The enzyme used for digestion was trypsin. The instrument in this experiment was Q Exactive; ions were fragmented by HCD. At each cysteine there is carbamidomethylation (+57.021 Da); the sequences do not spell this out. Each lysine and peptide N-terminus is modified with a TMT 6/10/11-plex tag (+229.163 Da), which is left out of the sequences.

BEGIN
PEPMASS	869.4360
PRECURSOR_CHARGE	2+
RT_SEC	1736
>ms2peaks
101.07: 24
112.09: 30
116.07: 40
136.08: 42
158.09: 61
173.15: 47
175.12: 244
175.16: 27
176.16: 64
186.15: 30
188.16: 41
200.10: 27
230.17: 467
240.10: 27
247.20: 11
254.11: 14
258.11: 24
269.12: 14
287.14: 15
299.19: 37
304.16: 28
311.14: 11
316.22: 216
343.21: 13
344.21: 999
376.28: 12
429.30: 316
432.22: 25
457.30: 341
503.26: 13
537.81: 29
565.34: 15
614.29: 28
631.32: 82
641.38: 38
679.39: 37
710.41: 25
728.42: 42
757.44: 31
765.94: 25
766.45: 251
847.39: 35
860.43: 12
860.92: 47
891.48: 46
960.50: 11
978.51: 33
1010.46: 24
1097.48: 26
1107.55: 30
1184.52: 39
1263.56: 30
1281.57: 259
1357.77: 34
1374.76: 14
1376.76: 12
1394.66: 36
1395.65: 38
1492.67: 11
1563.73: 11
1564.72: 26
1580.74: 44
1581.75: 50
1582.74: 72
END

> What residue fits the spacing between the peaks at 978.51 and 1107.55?
Observed 129.04, residue mass 129.04, matched to glutamate (E).

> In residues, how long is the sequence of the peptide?
A total of 13 residues.

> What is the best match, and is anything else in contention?
NLPSSYSEQAQER, 0.99

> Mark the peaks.
imm. Q (101.07), imm. R-NH3 (112.09), imm. Y (136.08), y1-NH3 (158.09), y1 (175.12), int. QA (200.10), intact tag (230.17), int. EQ-H2O (240.10), int. EQ (258.11), y2-NH3 (287.14), y2 (304.16), a1 (316.22), b1 (344.21), a2 (429.30), y3 (432.22), b2 (457.30), y4 (503.26), y5-NH3 (614.29), y5 (631.32), b4 (641.38), b5-H2O (710.41), b5 (728.42), y7 (847.39), precursor-H2O++ (860.43), precursor-NH3++ (860.92), b6 (891.48), b7-H2O (960.50), b7 (978.51), y8 (1010.46), y9 (1097.48), b8 (1107.55), y10 (1184.52), y11-H2O (1263.56), y11 (1281.57), y12 (1394.66), y12 13C (1395.65)

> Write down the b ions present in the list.
b1, b2, b4, b5, b6, b7 and b8.

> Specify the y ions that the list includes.
y1, y2, y3, y4, y5, y7, y8, y9, y10, y11 and y12.